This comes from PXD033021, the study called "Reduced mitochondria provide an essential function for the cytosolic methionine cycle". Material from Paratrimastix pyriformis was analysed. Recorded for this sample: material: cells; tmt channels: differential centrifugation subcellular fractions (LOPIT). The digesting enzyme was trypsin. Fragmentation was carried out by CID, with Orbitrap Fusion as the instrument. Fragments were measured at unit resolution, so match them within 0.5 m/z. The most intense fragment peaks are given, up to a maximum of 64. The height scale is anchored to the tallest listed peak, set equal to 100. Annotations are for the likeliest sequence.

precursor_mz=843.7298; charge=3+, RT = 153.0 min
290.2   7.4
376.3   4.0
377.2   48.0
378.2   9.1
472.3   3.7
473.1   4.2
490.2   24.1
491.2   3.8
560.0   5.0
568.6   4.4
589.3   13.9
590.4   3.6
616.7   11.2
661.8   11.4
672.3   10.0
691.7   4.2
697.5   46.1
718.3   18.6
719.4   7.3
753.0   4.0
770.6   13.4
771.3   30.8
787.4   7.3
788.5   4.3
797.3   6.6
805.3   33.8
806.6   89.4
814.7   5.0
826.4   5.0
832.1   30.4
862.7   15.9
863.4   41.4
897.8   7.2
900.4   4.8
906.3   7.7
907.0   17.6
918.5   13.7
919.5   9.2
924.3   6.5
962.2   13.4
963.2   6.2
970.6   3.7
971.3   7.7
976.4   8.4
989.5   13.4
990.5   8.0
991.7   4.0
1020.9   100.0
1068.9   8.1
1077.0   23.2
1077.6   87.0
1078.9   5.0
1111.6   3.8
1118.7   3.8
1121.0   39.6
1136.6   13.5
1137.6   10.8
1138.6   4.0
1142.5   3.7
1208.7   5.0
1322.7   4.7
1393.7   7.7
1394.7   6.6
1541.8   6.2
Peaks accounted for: 290.2 = y2, 377.2 = y3, 490.2 = y4, 589.3 = y5, 718.3 = y6, 805.3 = y7, 918.5 = y8, 989.5 = y9, 1136.6 = y10, 1393.7 = y12, 672.3 = b4, 976.4 = b7, 661.8 = b9^2+, 771.3 = b11^2+, 806.6 = b12^2+, 863.4 = b13^2+, 906.3 = b14^2+, 1020.9 = b16^2+, 1077.0 = b17^2+, 472.3 = y4-H2O, 787.4 = y7-H2O, 900.4 = y8-H2O, 962.2 = b15-H2O^2+, 1111.6 = b18-H2O^2+, 697.5 = y12^2+ or b10^2+, 378.2 = y3 iso1, 491.2 = y4 iso1, 590.4 = y5 iso1, 719.4 = y6 iso1, 788.5 = y7-H2O iso1, 919.5 = y8 iso1, 990.5 = y9 iso1, 1137.6 = y10 iso1, 1394.7 = y12 iso1
Top candidate: (tmt)-DQAQC(cam)GSC(cam)WAFALSEVLSDR
How sure: 0.99
PTMs: a TMT 6/10/11-plex tag on the N-terminus, carbamidomethylation on C5 and carbamidomethylation on C8 | Chemical formula: C104[13C]4H166N29[15N]O36S2 | Error: +1.9 ppm | Matched intensity: 66% | Source protein: Gut-specific cysteine proteinase (PAPYR_6315, A0ABQ8UFJ1) | Residues: 92-111 | Neutral mass: 2528.168 Da